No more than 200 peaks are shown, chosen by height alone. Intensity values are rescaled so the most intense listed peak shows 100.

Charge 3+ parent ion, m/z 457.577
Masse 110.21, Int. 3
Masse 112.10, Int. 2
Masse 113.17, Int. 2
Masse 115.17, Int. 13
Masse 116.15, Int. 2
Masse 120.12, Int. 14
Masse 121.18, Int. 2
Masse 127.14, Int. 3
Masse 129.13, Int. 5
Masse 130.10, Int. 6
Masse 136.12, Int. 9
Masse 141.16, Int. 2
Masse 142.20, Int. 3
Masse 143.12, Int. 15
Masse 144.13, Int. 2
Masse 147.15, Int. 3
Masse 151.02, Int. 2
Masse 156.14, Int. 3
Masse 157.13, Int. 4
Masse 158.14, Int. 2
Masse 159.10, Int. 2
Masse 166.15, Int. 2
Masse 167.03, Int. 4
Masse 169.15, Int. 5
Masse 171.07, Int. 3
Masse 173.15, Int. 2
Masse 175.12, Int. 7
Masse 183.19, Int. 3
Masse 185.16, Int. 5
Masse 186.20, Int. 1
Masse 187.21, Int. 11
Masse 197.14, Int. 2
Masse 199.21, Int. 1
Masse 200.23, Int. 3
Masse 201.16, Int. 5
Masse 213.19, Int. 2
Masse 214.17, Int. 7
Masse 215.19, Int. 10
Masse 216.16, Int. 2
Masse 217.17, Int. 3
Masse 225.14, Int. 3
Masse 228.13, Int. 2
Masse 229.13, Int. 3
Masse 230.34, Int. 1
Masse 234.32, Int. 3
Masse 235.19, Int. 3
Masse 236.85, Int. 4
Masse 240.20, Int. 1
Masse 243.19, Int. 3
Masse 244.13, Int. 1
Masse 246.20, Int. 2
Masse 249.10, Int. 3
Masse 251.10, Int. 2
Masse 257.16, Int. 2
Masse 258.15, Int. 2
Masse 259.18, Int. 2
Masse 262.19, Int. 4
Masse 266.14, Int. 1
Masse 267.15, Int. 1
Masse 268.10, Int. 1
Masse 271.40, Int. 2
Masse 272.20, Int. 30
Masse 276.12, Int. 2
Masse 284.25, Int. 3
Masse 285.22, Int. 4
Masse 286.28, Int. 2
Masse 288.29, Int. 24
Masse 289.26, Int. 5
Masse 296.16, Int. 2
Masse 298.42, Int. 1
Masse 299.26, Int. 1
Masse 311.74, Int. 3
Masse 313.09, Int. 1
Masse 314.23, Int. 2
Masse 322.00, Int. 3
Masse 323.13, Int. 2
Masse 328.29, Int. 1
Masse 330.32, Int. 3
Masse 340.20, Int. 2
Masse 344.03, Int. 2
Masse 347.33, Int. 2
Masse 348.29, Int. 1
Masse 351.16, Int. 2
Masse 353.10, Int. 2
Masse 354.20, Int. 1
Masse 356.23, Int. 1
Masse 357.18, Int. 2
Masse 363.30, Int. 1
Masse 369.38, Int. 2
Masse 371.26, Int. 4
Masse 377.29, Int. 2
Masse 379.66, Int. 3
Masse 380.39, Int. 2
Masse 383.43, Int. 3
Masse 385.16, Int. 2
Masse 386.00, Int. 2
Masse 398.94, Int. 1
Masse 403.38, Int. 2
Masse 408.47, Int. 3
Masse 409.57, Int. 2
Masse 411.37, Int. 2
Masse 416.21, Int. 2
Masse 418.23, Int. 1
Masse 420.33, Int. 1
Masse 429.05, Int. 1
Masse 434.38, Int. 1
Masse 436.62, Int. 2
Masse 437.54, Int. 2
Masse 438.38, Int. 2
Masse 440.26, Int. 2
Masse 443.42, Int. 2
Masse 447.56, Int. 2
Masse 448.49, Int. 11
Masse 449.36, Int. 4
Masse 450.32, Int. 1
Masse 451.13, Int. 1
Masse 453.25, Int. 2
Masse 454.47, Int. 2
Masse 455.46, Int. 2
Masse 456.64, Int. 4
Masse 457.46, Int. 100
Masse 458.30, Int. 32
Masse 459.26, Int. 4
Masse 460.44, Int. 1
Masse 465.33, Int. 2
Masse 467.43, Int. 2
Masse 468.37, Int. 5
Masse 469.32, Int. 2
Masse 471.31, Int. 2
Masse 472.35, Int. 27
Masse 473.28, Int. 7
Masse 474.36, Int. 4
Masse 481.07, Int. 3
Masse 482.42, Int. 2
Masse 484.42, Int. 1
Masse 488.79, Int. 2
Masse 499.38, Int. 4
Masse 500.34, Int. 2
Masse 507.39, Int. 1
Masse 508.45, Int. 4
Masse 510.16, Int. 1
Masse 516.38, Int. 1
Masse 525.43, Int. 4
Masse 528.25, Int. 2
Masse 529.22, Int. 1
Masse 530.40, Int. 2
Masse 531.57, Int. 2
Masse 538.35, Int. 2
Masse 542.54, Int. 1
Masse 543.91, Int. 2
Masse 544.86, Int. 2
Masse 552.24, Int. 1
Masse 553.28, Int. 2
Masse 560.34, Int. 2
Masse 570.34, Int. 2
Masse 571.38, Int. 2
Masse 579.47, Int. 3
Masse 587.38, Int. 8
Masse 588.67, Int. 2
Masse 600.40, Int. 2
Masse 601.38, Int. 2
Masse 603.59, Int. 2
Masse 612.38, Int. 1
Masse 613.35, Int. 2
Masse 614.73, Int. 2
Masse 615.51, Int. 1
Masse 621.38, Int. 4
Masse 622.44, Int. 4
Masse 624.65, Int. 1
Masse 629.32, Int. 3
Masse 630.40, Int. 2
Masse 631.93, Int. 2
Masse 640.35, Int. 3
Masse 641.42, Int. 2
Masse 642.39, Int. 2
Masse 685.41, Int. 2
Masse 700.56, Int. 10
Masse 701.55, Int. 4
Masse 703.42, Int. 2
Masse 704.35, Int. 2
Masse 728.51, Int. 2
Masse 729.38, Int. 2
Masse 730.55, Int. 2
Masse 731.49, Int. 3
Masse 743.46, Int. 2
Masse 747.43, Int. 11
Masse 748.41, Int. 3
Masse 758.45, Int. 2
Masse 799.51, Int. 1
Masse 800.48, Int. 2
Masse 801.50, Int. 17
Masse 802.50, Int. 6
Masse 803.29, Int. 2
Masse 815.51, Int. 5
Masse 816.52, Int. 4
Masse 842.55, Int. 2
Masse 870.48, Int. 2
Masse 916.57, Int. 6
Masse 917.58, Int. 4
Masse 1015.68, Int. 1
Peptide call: AAAAAVTGHFADIR
Probability correct: 0.99
Next best: -
Mods: none; Share of listed intensity explained: 17%; Precursor neutral mass: 1369.709 Da; Termini: one end was not made by the enzyme; Residues the ladder does not order: none
Peak identities: 110.21 Imm-H, 115.17 a(2), 120.12 Imm-F, 143.12 b(2), 157.13 y(1)-18, 175.12 y(1), 214.17 b(3), 285.22 b(4), 288.29 y(2), 356.23 b(5), 403.38 y(3), 408.47 y(7)^2, 474.36 y(4), 508.45 y(9)^2, 579.47 y(11)^2, 613.35 b(8), 621.38 y(5), 758.45 y(6), 815.51 y(7), 916.57 y(8), 917.58 y(8) 13C, 1015.68 y(9)

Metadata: Digested with trypsin. The fragmentation method was HCD, and the measurements were made on Orbitrap Fusion. MS2 resolution: low (0.5 m/z tolerance).